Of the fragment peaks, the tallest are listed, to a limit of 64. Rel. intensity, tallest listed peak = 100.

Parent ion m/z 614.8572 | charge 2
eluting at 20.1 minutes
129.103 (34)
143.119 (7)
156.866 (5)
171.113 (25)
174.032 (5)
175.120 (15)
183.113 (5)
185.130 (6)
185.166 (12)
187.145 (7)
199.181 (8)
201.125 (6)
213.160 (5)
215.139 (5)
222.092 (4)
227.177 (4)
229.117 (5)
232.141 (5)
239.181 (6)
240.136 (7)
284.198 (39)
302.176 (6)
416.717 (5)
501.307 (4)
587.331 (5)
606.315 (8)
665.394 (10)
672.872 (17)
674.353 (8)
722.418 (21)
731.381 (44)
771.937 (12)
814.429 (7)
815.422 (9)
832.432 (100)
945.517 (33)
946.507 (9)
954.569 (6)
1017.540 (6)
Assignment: VALITGSGQGLGR (prob. 99%)
Elemental formula: C52H93N17O17
Calculated monoisotopic mass: 1227.6935 Da
Mass error: +5.1 ppm
Intensity explained: 61%
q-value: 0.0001
Protein's organism: Acididesulfobacillus acetoxydans
Observed mass: 1227.700 Da
Order taken from the database: V1-A2, G8-L11
Matched peaks: 832.432 (y9) | 731.381 (y8) | 284.198 (b3) | 945.517 (y10) | 171.113 (b2) | 175.120 (y1) | 674.353 (y7) | 199.181 (internal-LI-CO) | 814.429 (y9-H2O) | 143.119 (a2) | 187.145 (internal-IT-CO) | 185.130 (internal-AL) | 587.331 (y6) | 416.717 (y9++) | 232.141 (y2) | 215.139 (internal-IT) | 227.177 (internal-LI)

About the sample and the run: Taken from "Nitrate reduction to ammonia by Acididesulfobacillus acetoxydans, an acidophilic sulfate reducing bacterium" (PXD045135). Sample species: Acididesulfobacillus acetoxydans. Experimental condition: strain: DSM 29876; material: cells; medium: anoxic basal medium with glycerol and yeast extract; time: mid-exponential phase; treatment: sulfate as electron acceptor (20 mM sulfate). Protein digestion was performed with trypsin. How were the spectra acquired? On Orbitrap Exploris 480, using HCD.